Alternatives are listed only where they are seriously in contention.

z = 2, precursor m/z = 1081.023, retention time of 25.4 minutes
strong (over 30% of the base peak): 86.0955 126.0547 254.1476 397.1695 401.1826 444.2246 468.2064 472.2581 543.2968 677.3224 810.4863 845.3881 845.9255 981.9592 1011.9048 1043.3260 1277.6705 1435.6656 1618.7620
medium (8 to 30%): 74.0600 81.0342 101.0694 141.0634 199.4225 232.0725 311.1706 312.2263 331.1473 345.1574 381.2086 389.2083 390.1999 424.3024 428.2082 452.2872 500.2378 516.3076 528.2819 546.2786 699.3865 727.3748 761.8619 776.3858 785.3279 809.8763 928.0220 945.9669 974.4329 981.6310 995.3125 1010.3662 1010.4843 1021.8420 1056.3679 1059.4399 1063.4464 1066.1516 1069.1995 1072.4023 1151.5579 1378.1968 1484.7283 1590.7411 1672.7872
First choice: VVIC(+57.02)APSPDAPMFVMGVNEK
Conf.: confident
Modified residues: carbamidomethylation on C4 | Monoisotopic mass: 2160.0418 Da | Cleavages seen: 11 of 19 | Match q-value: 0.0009 | Protein: Glyceraldehyde-3-phosphate dehydrogenase (GAPDHS, A0A3Q2LU41) | Location: 178-197 | Species: Equus caballus | Measured neutral mass: 2160.031 Da | Order not fixed by the main ion series: P6-S7, P8-A10, P11-F13, N18-K20
Ions assigned: Imm-L/I 86.0955 | b3 312.2263 | internal IC(+57.02)A 345.1574 | y3 390.1999 | internal PSPD 397.1695 | internal VIC(+57.02)A 444.2246 | internal PSPDA 468.2064 | b4 472.2581 | y5-H2O 528.2819 | b5 543.2968 | y5 546.2786 | y6 677.3224 | a7 699.3865 | b7 727.3748 | y7 776.3858 | y15(2+) 809.8763 | y16(2+) 845.3881 | y18(2+) 981.9592 | b10 1010.4843 | y10 1151.5579 | b14 1484.7283 | y15 1618.7620 | b16 1672.7872

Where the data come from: Sample organism: Equus caballus. Recorded for this sample: material: spermatozoa; method: reversed-phase UHPLC, positive ESI, Q-TOF, auto MS/MS, label-free. Proteins were subjected to digestion with trypsin. Fragmentation by CID.